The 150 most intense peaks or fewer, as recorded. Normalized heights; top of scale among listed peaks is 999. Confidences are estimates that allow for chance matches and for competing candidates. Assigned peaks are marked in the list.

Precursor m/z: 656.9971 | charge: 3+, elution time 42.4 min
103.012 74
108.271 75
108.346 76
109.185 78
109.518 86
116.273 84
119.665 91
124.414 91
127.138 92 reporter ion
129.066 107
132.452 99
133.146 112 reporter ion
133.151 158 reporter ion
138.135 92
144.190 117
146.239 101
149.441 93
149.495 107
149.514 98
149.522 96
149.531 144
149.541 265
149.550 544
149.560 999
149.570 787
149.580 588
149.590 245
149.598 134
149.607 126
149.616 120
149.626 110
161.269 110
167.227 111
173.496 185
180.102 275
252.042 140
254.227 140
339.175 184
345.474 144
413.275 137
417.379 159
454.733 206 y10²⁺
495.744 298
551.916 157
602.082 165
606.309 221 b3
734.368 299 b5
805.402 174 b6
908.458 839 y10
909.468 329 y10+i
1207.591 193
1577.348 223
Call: (tmtpro)-DGEAGAQGAPGPAGPAGER - 60%

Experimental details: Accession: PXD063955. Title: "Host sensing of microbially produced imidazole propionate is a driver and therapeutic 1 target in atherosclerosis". Sample from Mus musculus. Protease: trypsin. Spectra from Orbitrap Fusion, fragmentation method HCD.